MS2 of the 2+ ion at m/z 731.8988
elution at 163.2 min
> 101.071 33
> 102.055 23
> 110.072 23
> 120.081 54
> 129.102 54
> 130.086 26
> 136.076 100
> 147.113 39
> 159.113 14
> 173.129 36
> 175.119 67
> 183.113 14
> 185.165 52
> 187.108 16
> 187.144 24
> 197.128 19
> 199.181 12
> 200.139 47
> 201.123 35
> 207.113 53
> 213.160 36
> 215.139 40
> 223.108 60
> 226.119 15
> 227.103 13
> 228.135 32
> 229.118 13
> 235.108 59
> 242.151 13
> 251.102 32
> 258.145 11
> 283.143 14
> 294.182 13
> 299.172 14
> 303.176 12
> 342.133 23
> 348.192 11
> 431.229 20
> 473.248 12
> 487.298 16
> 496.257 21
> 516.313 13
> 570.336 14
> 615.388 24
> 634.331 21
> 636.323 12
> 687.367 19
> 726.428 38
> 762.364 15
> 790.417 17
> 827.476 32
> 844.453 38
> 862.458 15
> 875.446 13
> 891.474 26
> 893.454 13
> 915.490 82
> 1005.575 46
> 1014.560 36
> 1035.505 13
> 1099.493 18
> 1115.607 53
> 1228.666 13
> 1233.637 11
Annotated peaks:
175.119  y1 +R
516.313  y4 +ILD
615.388  y5 +V
844.453  y7 +ND
915.490  y8 +A
1014.560  y9 +V
1115.607  y10 +T
235.108  b2 +AY
348.192  b3 +L
431.229  b4-H2O
207.113  a2
136.076  imm. Y
Best match: AYLTVANDVILDR 99%
Mods: none
Formula: C65H107N17O21
Cleavages seen: 8 of 12
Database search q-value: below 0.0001
Protein: Nucleosome-remodeling factor subunit BPTF isoform X1 (bptf, A0A8M3AQI5)
Measured neutral mass: 1461.783 Da
Order not fixed by the main ion series: A1-Y2, N7-D8, I10-D12

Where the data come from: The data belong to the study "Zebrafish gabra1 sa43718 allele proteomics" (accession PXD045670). Sample from Danio rerio. Sample details: material: whole brain homogenate. For digestion, trypsin was used. The data come from Q Exactive.